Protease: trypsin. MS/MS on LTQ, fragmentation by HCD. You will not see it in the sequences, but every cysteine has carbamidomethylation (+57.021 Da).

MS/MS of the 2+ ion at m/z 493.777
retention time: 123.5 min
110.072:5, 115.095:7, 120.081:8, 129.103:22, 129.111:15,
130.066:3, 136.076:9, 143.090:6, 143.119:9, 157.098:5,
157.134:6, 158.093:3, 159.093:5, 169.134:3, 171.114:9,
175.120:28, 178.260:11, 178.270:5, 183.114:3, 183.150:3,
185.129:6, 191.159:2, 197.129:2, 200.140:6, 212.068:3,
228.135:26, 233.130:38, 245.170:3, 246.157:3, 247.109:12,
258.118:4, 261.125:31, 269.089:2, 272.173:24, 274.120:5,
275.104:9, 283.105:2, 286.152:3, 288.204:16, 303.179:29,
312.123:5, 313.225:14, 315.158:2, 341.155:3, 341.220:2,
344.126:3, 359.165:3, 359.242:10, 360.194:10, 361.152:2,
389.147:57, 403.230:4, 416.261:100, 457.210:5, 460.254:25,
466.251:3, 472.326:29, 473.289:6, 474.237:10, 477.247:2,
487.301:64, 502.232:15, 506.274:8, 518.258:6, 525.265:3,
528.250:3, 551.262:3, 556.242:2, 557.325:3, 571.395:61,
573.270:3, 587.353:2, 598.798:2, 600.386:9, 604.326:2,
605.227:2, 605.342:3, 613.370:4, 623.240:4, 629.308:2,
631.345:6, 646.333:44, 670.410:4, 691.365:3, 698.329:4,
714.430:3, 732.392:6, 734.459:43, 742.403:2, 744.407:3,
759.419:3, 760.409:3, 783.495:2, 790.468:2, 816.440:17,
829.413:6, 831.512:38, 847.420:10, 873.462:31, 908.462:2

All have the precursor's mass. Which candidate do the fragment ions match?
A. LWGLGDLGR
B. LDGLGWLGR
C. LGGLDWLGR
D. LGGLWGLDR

LGGLWGLDR, option D.

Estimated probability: 99%
Marked peaks: {"a2": 143.119, "y1-NH3": 158.093, "Imm-W": 159.093, "b2": 171.114, "y1": 175.120, "a3": 200.140, "b3": 228.135, "a4": 313.225, "y5-NH3++": 315.158, "b4": 341.220, "y3": 403.230, "y4": 460.254, "y5-NH3": 629.308, "y5": 646.333, "y6": 759.419, "y7": 816.440, "y8": 873.462}
Another precursor seems to contribute: GVPYVLALR, 2+, precursor 494.30. Ions: b2 157.098, y2 288.204, y3 359.242, y4 472.326, y5 571.395, y6 734.459, y7 831.512